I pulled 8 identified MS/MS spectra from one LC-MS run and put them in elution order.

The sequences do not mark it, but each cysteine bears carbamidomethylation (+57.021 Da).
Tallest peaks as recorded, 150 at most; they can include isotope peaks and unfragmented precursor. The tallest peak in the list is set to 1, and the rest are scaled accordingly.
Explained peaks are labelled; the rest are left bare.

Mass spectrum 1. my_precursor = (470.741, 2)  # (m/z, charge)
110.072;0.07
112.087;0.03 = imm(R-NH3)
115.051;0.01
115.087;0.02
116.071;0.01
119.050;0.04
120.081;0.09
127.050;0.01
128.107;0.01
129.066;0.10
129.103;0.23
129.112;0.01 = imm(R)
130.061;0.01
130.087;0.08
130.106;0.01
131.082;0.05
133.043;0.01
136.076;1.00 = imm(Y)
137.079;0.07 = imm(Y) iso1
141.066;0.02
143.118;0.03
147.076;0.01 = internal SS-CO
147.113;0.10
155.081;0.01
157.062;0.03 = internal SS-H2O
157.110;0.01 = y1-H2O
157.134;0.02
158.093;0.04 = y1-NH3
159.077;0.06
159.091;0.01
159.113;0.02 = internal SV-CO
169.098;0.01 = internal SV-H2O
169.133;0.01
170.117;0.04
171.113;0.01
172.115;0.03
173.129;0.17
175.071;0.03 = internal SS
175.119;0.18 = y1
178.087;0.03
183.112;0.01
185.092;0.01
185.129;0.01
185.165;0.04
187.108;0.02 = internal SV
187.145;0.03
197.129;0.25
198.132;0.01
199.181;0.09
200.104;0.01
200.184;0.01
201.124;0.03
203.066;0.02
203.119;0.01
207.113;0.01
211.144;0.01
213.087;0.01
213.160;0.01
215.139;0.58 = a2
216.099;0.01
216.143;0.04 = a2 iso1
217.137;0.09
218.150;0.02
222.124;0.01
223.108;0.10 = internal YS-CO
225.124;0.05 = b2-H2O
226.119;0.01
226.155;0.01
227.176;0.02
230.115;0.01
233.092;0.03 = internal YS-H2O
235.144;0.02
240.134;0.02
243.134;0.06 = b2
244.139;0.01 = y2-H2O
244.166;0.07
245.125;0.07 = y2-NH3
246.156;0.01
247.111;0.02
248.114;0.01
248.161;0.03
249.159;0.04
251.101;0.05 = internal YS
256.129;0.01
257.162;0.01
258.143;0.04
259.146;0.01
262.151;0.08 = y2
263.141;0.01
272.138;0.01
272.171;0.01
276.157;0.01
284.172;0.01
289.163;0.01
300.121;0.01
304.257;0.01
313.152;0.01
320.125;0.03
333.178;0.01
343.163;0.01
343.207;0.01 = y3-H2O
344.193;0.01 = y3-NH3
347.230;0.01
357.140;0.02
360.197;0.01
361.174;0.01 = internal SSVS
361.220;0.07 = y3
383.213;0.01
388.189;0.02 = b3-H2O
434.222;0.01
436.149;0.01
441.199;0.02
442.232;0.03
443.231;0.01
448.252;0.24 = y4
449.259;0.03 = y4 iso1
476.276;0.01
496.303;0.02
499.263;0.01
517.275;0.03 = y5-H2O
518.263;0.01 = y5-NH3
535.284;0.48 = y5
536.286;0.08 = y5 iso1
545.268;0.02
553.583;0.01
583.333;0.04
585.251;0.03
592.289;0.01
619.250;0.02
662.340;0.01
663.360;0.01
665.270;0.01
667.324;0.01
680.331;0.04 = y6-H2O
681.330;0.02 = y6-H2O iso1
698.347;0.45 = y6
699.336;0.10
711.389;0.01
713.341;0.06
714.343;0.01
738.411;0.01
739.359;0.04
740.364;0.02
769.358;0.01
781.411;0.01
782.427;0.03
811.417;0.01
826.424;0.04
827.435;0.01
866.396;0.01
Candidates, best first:
1) EIYSSVSR [99%]

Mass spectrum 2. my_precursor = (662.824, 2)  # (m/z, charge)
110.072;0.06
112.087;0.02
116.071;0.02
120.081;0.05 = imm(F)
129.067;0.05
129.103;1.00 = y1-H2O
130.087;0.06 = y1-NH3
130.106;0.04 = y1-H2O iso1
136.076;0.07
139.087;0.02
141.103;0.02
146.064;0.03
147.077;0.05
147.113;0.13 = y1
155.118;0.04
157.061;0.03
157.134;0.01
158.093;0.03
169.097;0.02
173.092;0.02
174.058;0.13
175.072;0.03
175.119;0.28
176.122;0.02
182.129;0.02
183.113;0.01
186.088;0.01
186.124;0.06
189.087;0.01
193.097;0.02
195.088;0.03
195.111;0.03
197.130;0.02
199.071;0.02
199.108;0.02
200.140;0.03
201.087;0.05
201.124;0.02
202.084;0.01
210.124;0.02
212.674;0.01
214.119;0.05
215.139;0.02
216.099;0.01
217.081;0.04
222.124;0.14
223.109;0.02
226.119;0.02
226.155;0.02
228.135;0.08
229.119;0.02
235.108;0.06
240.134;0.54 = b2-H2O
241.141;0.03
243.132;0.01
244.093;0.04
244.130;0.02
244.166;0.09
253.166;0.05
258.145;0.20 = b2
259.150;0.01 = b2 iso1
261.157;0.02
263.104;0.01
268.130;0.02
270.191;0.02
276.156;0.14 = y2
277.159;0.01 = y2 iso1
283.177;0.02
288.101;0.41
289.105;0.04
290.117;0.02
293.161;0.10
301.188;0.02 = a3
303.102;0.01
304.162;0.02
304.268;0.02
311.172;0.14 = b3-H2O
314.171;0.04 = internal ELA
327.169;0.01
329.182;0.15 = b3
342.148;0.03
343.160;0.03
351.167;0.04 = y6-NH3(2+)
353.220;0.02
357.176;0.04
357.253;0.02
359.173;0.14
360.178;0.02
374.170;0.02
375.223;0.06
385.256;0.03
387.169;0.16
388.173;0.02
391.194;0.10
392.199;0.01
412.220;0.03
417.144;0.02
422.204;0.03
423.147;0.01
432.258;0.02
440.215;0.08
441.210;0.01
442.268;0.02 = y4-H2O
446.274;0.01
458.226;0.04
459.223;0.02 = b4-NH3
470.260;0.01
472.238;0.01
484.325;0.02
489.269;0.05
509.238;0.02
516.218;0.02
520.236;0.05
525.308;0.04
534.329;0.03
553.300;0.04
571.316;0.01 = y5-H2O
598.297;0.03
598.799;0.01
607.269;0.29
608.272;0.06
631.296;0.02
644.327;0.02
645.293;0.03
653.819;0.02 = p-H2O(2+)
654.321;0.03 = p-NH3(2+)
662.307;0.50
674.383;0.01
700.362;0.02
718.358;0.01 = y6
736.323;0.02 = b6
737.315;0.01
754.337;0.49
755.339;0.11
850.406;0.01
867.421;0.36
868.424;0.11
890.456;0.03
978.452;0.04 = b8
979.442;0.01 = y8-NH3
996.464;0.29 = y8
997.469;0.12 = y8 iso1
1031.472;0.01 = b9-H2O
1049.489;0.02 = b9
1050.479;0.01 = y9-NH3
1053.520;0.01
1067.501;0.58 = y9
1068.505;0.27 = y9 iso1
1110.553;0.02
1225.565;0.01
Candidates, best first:
1) KEAFMEELAEK [90%]

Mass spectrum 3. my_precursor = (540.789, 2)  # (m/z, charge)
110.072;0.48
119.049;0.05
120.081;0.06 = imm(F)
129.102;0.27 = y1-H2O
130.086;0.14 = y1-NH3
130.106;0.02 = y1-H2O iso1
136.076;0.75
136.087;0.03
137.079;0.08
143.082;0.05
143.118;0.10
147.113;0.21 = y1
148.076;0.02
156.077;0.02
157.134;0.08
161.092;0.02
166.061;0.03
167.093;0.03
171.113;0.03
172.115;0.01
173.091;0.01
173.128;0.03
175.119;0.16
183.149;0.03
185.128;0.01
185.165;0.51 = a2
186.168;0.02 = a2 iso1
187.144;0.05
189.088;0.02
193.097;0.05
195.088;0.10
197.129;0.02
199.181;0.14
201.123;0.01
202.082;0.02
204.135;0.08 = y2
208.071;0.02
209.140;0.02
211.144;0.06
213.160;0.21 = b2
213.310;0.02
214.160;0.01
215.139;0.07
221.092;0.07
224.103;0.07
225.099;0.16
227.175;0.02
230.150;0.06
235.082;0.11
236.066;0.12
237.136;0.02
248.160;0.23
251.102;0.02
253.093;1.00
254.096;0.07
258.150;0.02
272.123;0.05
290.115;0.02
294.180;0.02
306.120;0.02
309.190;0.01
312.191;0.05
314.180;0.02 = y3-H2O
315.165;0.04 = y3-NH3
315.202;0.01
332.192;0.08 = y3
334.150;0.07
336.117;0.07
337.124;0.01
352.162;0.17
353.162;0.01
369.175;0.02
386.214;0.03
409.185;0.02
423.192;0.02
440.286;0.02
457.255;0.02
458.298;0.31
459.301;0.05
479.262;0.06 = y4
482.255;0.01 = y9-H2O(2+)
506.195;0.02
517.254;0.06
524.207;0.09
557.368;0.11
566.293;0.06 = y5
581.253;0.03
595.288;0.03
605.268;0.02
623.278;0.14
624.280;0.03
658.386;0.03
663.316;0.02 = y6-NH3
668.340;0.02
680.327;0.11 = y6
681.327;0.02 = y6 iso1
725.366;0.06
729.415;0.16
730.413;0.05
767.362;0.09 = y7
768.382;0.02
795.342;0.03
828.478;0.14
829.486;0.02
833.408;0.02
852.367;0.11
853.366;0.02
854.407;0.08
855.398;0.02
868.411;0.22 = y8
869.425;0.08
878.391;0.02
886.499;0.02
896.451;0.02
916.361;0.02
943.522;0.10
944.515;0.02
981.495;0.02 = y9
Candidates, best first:
1) VLTSNSFQGK [99%]

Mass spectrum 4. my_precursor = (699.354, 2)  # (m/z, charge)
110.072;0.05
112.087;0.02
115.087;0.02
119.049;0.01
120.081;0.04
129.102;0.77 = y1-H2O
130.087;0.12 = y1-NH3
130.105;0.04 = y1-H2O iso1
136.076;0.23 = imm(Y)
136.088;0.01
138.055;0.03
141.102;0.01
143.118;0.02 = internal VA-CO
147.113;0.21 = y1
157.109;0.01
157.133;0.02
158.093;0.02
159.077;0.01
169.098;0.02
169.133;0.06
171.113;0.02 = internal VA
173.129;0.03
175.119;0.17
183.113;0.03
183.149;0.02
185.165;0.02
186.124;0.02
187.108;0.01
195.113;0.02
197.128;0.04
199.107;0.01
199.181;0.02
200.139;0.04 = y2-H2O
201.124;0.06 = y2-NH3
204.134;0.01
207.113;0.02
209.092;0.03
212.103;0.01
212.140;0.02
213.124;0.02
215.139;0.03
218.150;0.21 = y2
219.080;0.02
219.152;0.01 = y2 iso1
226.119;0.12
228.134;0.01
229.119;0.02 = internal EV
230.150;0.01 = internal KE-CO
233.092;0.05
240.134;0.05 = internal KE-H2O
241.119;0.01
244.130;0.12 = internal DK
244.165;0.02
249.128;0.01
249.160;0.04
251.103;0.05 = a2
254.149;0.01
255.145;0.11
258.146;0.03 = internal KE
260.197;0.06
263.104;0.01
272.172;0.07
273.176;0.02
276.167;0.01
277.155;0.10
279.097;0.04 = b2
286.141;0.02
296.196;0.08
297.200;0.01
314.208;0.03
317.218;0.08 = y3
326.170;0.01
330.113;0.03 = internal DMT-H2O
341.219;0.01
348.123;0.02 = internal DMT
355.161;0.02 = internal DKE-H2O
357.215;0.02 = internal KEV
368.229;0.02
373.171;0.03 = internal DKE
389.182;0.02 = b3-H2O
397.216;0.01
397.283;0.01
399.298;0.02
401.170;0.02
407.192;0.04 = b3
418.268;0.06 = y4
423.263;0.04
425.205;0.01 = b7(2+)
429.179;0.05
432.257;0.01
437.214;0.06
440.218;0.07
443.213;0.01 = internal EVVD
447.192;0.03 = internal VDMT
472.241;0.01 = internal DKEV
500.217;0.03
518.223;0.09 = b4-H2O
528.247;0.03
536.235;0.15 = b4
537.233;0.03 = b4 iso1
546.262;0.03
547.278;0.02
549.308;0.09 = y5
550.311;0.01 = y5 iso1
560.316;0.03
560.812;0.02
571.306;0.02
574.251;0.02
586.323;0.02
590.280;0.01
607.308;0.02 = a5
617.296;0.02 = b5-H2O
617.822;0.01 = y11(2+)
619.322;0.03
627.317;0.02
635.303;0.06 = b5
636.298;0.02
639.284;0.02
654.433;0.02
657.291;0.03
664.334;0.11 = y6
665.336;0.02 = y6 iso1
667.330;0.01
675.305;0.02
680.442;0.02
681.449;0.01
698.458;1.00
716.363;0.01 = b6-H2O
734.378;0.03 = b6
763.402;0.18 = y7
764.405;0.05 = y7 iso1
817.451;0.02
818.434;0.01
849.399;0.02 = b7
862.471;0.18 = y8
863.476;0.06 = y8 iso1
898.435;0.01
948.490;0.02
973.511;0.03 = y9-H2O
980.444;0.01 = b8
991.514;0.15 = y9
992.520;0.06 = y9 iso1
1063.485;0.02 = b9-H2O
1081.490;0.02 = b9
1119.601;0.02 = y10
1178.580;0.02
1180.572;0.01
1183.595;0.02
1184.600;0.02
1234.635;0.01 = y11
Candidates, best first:
1) YDKEVVDMTVAK [99%]

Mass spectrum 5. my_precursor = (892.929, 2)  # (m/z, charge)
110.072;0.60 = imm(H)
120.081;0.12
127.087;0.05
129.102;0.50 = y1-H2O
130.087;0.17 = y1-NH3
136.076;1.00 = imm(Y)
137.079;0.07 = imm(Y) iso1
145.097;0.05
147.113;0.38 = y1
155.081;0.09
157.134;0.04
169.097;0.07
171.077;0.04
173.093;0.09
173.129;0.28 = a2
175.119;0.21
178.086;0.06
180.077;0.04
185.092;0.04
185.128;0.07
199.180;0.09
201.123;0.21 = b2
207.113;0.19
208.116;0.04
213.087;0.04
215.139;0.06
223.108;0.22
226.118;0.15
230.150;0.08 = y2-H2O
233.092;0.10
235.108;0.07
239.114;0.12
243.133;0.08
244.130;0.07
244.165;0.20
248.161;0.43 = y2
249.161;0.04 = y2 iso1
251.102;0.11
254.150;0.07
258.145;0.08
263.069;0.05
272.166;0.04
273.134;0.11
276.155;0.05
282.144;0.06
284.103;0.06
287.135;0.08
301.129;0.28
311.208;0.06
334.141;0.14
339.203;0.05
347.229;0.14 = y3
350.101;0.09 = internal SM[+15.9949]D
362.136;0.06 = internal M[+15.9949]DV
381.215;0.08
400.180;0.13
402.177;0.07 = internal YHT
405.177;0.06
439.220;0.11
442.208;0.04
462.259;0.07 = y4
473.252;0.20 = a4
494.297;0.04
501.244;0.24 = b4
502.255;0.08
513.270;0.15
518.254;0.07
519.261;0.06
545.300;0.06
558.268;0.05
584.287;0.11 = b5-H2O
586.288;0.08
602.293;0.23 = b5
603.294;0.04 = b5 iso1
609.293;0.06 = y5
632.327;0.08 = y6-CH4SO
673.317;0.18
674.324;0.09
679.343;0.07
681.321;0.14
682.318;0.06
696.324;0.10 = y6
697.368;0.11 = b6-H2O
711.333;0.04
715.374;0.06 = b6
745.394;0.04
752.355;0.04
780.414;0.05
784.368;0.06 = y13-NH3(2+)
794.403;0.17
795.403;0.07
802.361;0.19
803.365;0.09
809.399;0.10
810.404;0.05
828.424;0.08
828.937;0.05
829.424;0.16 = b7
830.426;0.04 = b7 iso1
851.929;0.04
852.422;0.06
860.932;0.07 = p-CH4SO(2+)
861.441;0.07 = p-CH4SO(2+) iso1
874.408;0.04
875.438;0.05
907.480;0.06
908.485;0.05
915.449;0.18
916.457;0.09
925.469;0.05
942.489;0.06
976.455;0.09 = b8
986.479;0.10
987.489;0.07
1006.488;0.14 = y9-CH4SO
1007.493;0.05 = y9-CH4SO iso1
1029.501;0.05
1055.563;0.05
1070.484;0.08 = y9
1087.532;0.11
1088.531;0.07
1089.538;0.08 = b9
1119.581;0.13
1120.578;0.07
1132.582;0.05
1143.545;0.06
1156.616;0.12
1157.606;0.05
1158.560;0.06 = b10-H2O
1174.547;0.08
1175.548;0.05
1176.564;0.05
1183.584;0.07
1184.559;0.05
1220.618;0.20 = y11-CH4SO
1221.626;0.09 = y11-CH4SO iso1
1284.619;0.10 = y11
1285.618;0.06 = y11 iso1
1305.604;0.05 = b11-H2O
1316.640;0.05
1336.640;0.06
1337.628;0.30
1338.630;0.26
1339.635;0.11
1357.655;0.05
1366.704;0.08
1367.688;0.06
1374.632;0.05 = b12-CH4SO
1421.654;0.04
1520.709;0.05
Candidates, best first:
1) SIYHTLNM[+15.9949]LSM[+15.9949]DVTK [99%]

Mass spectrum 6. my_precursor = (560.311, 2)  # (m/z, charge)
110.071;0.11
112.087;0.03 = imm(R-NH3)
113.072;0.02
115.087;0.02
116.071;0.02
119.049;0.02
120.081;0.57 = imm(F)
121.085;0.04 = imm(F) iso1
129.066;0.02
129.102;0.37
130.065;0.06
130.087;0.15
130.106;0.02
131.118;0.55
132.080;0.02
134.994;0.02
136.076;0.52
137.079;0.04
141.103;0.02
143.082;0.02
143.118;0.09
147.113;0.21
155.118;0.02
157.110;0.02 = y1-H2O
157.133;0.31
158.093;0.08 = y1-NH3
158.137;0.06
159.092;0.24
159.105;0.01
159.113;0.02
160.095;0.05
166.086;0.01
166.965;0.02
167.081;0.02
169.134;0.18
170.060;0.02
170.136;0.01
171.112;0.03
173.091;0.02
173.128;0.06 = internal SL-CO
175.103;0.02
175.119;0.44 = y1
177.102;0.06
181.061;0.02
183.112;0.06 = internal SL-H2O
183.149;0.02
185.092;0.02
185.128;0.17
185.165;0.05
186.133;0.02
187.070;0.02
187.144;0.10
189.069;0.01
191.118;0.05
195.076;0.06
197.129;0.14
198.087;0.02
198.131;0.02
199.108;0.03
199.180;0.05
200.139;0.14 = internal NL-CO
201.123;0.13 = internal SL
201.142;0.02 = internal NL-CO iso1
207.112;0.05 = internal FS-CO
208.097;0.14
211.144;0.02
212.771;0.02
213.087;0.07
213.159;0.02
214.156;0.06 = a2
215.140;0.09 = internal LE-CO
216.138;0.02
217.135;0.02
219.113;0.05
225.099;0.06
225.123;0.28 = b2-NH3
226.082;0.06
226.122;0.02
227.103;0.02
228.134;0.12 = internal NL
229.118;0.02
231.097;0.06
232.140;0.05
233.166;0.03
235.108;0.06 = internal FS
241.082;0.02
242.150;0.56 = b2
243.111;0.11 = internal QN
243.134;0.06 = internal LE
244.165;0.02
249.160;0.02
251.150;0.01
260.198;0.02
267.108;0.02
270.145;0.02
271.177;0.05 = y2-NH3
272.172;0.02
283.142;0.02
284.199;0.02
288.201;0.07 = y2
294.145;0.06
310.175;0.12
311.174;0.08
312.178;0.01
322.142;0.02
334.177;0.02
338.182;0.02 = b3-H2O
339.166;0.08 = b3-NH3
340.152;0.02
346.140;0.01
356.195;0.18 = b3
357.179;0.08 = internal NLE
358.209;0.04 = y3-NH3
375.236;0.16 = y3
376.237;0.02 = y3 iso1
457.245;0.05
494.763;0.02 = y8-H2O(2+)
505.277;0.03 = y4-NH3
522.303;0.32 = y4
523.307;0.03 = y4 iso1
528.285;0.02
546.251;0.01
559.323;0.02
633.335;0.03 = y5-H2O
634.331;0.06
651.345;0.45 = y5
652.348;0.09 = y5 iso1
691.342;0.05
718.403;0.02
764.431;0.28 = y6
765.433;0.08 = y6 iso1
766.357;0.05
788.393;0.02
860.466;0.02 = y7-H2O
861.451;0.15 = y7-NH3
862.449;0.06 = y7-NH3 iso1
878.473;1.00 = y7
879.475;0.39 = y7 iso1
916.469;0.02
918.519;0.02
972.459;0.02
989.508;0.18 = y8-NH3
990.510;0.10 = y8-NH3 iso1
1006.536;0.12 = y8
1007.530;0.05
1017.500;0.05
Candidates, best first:
1) IQNLEFSLR [99%]

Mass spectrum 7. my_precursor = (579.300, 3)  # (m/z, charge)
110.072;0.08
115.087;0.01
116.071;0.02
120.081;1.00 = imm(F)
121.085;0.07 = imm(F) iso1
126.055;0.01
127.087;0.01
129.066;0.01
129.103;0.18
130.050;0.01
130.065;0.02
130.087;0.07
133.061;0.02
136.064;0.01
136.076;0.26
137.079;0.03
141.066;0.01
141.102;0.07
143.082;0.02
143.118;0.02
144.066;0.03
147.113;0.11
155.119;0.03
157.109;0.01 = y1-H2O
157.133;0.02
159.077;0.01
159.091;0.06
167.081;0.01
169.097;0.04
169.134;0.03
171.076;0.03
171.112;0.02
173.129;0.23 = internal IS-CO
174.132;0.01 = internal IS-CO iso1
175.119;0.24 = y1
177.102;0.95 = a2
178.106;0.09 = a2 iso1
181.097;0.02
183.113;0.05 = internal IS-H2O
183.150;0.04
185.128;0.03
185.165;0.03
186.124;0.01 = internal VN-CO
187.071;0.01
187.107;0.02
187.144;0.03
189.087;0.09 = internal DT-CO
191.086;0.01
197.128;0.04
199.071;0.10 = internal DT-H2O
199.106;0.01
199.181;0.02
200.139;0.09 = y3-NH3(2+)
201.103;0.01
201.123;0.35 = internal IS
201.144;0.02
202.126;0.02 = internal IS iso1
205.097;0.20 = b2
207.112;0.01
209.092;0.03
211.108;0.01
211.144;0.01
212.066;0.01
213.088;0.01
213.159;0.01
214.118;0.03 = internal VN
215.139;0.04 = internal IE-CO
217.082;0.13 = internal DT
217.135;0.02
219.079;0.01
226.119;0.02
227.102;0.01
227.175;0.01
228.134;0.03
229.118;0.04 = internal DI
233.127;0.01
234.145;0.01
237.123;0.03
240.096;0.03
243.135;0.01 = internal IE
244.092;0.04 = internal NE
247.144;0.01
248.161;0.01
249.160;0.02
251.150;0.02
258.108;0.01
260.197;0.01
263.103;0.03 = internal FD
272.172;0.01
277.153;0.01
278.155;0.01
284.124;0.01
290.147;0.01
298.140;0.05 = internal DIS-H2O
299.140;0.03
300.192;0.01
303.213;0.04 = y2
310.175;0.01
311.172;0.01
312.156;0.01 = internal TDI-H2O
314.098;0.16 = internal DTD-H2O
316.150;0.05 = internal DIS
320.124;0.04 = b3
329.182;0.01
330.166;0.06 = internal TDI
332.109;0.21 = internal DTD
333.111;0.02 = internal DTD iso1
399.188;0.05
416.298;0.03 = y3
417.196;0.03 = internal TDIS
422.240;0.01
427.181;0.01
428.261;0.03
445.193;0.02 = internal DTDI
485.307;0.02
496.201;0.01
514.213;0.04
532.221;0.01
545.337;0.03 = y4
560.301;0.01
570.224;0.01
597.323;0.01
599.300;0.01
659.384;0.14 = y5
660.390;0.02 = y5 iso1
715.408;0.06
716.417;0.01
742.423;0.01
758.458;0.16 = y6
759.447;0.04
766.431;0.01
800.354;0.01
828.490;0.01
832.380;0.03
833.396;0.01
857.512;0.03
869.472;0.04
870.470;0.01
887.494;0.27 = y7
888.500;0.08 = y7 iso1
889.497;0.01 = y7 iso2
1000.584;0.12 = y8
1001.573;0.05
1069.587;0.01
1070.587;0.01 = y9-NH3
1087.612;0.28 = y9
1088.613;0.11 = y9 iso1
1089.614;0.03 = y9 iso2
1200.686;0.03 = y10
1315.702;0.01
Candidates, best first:
1) GFDTDISIEVNEIKR [99%]

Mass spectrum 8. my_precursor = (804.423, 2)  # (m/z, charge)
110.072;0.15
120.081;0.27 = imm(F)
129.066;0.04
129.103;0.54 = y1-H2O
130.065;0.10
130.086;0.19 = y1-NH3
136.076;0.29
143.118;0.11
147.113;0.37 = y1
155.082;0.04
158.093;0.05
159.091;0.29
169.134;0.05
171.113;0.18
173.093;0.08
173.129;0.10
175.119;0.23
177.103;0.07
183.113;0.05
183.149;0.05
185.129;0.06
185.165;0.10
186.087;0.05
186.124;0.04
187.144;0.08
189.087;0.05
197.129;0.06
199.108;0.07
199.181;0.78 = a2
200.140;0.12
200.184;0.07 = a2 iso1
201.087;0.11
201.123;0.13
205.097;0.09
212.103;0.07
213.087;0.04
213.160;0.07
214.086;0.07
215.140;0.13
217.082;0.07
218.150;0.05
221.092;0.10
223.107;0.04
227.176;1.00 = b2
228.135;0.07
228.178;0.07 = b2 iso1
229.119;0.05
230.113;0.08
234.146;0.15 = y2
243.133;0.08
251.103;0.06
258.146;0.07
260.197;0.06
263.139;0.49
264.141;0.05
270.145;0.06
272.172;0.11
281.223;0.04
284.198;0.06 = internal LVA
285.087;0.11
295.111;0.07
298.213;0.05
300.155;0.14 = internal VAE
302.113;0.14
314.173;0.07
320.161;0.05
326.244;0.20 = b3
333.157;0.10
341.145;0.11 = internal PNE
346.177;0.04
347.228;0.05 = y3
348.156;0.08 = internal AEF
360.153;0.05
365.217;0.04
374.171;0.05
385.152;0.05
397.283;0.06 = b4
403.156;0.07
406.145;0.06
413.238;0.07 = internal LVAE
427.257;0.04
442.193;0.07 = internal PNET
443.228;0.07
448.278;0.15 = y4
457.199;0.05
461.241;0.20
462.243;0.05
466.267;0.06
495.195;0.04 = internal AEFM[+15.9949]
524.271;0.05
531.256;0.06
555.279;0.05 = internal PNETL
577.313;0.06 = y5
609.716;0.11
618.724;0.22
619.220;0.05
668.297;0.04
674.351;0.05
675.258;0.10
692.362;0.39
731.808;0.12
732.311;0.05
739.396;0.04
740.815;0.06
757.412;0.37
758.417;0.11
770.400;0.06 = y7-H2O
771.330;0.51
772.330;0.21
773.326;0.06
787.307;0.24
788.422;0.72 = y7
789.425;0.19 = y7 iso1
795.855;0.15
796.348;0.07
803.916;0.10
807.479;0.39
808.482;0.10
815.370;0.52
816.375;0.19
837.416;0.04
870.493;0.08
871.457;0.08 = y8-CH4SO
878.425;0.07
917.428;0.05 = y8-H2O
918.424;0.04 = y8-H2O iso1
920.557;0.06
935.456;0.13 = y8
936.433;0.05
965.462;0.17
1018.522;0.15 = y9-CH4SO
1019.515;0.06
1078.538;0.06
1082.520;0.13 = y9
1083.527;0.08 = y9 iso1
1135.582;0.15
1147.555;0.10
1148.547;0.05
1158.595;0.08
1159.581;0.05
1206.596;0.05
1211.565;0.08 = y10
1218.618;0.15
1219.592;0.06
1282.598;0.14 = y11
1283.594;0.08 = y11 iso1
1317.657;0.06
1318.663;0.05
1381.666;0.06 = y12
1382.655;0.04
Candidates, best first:
1) LLVAEFM[+15.9949]PNETLSK [99%]

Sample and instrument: The proteins underwent trypsin digestion. Note that the instrument was Q Exactive.